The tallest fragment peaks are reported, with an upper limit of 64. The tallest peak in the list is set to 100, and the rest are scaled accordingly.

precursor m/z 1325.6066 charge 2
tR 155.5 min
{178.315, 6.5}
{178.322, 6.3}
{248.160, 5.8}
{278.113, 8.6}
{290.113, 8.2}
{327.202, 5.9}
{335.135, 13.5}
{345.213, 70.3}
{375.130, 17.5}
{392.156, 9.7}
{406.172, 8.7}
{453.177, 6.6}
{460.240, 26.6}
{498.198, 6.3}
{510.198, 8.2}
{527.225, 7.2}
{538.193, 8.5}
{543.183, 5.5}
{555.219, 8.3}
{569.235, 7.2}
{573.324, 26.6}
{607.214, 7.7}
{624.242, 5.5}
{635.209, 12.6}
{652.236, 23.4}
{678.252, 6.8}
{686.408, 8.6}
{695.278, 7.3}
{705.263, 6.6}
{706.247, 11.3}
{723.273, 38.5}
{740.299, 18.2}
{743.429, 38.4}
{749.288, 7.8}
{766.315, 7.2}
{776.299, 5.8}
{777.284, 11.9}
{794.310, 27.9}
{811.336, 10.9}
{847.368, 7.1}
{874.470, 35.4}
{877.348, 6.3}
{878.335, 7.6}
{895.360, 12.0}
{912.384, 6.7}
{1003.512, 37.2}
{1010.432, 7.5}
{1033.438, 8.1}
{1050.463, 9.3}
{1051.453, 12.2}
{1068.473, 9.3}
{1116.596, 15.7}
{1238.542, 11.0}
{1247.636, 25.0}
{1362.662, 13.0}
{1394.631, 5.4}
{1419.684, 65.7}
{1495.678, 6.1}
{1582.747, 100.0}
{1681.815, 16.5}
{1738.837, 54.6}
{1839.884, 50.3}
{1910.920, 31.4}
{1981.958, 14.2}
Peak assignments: y2 (248.160) | int(NY) (278.113) | y3-H2O (327.202) | b3 (335.135) | y3 (345.213) | b4-NH3 (375.130) | b4 (392.156) | int(GYNA) (406.172) | y4 (460.240) | int(NYGY) (498.198) | a5 (527.225) | b5-NH3 (538.193) | b5 (555.219) | y5 (573.324) | b6-NH3 (652.236) | y6 (686.408) | b7-NH3 (723.273) | b7 (740.299) | y7 (743.429) | b8-NH3 (794.310) | b8 (811.336) | y8 (874.470) | b9-NH3 (895.360) | b9 (912.384) | y9 (1003.512) | b11-H2O (1050.463) | b11-NH3 (1051.453) | b11 (1068.473) | y10 (1116.596) | y11 (1247.636) | y12 (1362.662) | y13 (1419.684) | y14 (1582.747) | y15 (1681.815) | y16 (1738.837) | y17 (1839.884) | y18 (1910.920) | y19 (1981.958)
Suggested sequence: GNYGYNAATGVYGDMIEMGILDPTK (confidence 0.99)
Chemical formula: C116H176N28O39S2; Theoretical neutral mass: 2649.2091 Da; Precursor error: -3.9 ppm; Explained intensity: 82%; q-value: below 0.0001; Order not shown by the fragments: G1-Y3, T24-K25

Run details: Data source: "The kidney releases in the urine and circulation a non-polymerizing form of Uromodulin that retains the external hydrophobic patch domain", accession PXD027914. Sample details: organism: Homo sapiens; method: Orbitrap Fusion Lumos, trypsin digest, EThcD. Protease for the digest: trypsin. Spectra were acquired by HCD fragmentation.